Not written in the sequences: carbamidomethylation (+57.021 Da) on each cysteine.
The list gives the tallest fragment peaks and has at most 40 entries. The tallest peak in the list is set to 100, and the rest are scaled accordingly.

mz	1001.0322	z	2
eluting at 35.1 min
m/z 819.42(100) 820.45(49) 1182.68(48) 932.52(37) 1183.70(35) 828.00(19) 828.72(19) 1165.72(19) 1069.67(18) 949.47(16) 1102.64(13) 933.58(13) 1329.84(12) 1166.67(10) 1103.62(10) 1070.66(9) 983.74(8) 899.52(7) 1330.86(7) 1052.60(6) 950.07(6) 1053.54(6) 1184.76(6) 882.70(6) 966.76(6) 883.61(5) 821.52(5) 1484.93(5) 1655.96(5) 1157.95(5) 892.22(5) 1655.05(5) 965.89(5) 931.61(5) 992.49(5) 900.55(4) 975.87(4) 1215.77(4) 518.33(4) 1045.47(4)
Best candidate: FAQPEVNLGIIPGFGGTQR, probability 50%; or FAQPEVNLGILPGFGGTQR, probability 50%
These differ only by I and L, which have the same mass.
Neutral mass: 2000.050 Da
Assigned peaks under the best match: [(518.33, "y5"), (819.42, "y8"), (932.52, "y9"), (1045.47, "y10"), (1102.64, "y11"), (1215.77, "y12"), (1329.84, "y13"), (1655.05, "y16"), (828.00, "y16++"), (892.22, "y17++"), (899.52, "b8"), (1069.67, "b10"), (1182.68, "b11"), (1052.60, "b10-NH3"), (1165.72, "b11-NH3"), (820.45, "y8 13C"), (900.55, "b8 13C"), (933.58, "y9 13C"), (1070.66, "b10 13C"), (1103.62, "y11 13C"), (1166.67, "b11-NH3 13C"), (1183.70, "b11 13C"), (1330.86, "y13 13C"), (1655.96, "y16 13C")]

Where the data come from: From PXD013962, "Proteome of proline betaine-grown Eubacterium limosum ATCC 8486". The sample is from Eubacterium limosum. Conditions of this sample: strain: ATCC 8486; material: cells; medium: defined medium with 50 mM proline betaine; treatment: growth substrate proline betaine. Digestion: trypsin. MS used: Orbitrap Fusion. Expect fragment mass errors of up to 0.5 m/z.